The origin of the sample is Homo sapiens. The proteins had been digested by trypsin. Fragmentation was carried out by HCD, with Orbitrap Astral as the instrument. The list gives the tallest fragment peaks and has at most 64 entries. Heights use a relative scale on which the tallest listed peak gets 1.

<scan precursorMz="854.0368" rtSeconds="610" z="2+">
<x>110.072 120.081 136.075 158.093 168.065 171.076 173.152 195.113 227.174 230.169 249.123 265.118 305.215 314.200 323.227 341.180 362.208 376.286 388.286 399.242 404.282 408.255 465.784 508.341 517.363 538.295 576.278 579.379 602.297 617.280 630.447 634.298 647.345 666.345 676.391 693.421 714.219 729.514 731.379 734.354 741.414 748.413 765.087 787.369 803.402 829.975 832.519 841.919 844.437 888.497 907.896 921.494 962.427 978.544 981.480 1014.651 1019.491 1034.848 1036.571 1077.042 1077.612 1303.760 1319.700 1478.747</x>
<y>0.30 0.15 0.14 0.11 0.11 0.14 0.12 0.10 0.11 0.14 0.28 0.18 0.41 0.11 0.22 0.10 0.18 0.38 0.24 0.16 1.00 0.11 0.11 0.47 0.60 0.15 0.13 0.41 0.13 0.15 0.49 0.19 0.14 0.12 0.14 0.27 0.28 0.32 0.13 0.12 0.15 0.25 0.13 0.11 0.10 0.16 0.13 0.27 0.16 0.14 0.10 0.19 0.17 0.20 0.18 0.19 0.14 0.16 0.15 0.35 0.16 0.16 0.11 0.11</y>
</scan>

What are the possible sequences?
[+304.2071]-VIIVGLDNAGK[+304.2071] [0.99]

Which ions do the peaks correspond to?
508.341 [y2], 579.379 [y3], 693.421 [y4], 978.544 [y7], 1077.612 [y8], 404.282 [b1], 517.363 [b2], 630.447 [b3], 729.514 [b4], 1014.651 [b7], 676.391 [y4-NH3], 376.286 [a1], 305.215 [tag ion]